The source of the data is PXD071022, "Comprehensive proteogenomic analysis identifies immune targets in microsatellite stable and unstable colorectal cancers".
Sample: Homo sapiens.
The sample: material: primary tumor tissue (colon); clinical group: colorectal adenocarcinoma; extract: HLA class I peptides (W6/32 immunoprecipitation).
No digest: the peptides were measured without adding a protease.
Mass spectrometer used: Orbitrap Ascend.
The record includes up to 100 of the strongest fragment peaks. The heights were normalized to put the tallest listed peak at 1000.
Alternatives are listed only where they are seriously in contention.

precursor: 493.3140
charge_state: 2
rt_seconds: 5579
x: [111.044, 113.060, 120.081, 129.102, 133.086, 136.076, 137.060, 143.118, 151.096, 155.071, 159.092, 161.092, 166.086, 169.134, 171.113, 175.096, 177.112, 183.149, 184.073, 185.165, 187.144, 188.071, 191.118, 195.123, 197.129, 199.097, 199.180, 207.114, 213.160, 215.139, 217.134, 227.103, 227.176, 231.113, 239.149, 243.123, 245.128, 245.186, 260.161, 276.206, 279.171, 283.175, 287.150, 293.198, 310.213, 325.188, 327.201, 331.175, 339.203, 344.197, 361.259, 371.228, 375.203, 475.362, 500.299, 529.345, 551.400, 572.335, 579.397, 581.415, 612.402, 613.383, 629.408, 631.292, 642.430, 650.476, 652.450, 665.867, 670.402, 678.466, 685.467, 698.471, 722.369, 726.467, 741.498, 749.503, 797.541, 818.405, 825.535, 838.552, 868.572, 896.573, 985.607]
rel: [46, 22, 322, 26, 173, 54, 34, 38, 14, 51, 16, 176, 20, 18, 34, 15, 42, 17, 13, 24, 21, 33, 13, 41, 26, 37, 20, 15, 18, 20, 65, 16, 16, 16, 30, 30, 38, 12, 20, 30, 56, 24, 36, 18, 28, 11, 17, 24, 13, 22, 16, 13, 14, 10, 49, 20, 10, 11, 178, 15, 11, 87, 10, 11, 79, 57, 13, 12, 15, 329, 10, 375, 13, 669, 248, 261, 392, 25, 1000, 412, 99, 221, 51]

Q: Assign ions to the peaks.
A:
b7 825.535
b6 726.467
y8 838.552
a7 797.541
a6 698.471
int. PVRLLV 678.466
imm. F 120.081
y7 741.498
b8 896.573
int. PVRLL 579.397
y2 161.092
a8 868.572
b5 613.383
y6 642.430
a2 217.134
b4 500.299
b2 245.128
int. VA-28 143.118
int. VA 171.113
int. PV 197.129
int. LV-28 185.165
b3 344.197
int. LL-28 199.180
y3 260.161
int. LV 213.160
int. PV-28 169.134
int. LL 227.176

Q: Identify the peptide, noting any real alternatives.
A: FPVRLLVAA (prob. 99%)